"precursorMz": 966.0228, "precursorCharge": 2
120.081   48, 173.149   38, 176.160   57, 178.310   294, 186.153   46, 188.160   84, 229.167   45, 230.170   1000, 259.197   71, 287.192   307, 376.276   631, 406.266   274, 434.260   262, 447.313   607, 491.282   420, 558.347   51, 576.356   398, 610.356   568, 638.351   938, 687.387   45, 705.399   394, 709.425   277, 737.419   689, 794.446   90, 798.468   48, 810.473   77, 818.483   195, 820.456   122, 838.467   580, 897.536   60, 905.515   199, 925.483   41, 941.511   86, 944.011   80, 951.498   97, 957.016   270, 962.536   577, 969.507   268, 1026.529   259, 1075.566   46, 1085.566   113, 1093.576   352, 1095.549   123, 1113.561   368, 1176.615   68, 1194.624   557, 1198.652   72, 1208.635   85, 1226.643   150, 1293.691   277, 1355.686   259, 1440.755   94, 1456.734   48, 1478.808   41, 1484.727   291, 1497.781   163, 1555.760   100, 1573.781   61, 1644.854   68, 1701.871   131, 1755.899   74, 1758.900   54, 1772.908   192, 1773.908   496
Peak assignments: y(1) +K[+229.1629] = 376.276; y(2) +A = 447.313; y(3) +E = 576.356; y(4) +E = 705.399; y(5) +I = 818.483; y(6) +S = 905.515; y(7) +G = 962.536; y(8) +M = 1093.576; y(9) +T = 1194.624; y(10) +V = 1293.691; y(11) +F = 1440.755; y(12) +G = 1497.781; y(13) +F = 1644.854; b(1) +[+229.1629]-G = 287.192; b(2) +F = 434.260; b(3) +G = 491.282; b(4) +F = 638.351; b(5) +V = 737.419; b(6) +T = 838.467; b(7) +M = 969.507; b(8) +G = 1026.529; b(9) +S = 1113.561; b(10) +I = 1226.643; b(11) +E = 1355.686; b(12) +E = 1484.727; b(13) +A = 1555.760; y(3)-H2O = 558.347; y(4)-H2O = 687.387; y(8)-H2O = 1075.566; y(9)-H2O = 1176.615; b(6)-H2O = 820.456; b(7)-H2O = 951.498; b(9)-H2O = 1095.549; b(10)-H2O = 1208.635; a(1) = 259.197; a(2) = 406.266; a(4) = 610.356; a(5) = 709.425; a(6) = 810.473; a(7) = 941.511; a(9) = 1085.566; a(10) = 1198.652; a(12) = 1456.734; prec-H2O++ = 957.016; immonium F = 120.081; intact tag = 230.170
Proposed sequence: [+229.1629]-GFGFVTMGSIEEAK[+229.1629]
Assignment confidence: near certain
Mods: a TMT 6/10/11-plex tag on the N-terminus and a TMT 6/10/11-plex tag on K14 | Monoisotopic mass: 1930.0276 Da | Precursor mass error: +1.8 ppm | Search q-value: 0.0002 | Residues whose order the peaks leave open: none

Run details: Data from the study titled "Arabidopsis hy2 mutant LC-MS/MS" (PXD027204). The origin of the sample is Arabidopsis thaliana. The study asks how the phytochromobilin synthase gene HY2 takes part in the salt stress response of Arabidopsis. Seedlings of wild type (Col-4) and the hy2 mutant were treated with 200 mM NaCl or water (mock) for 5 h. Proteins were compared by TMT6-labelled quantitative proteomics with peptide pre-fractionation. Conditions of this sample: strain: Col-4; material: seedlings; genotype: wild type; medium: half-strength Murashige and Skoog, 1% sucrose, agar; fraction: 5. Protein cleavage by trypsin. Fragment spectra were generated by HCD and measured on Orbitrap Fusion Lumos.